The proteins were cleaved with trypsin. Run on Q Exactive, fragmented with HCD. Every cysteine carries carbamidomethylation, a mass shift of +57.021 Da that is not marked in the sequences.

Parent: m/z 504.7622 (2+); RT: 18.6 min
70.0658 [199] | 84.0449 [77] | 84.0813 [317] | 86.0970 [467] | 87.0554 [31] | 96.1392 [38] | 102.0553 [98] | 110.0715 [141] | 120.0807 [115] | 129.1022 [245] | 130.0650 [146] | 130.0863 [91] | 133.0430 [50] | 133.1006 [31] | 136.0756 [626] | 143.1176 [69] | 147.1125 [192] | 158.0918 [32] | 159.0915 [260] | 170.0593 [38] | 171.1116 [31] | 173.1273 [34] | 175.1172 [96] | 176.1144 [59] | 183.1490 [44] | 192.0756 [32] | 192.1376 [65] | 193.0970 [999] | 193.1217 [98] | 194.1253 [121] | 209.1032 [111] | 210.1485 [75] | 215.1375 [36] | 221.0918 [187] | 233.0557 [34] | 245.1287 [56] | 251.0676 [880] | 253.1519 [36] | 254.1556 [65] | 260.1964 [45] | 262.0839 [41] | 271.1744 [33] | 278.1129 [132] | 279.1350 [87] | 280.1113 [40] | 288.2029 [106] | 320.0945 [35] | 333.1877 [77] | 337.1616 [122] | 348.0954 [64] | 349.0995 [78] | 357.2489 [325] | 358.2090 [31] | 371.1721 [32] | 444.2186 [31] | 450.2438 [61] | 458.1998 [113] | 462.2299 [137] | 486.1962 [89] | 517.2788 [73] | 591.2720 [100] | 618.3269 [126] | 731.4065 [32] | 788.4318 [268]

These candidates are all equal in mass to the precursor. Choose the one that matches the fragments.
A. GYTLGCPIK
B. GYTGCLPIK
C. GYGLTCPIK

C (GYGLTCPIK).

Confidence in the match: confident
Ion assignments: P immonium = 70.07; K-NH3 immonium = 84.08; L/I immonium = 86.10; y1-H2O = 129.10; y1-NH3 = 130.09; C(cam) immonium = 133.04; Y immonium = 136.08; internal GL-CO = 143.12; y1 = 147.11; internal GL = 171.11; a2 = 193.10; internal LT = 215.14; b2 = 221.09; y2 = 260.20; internal TC = 262.08; b3 = 278.11; y3 = 357.25; internal CPI = 371.17; y4 = 517.28; y5 = 618.33; y6 = 731.41; y7 = 788.43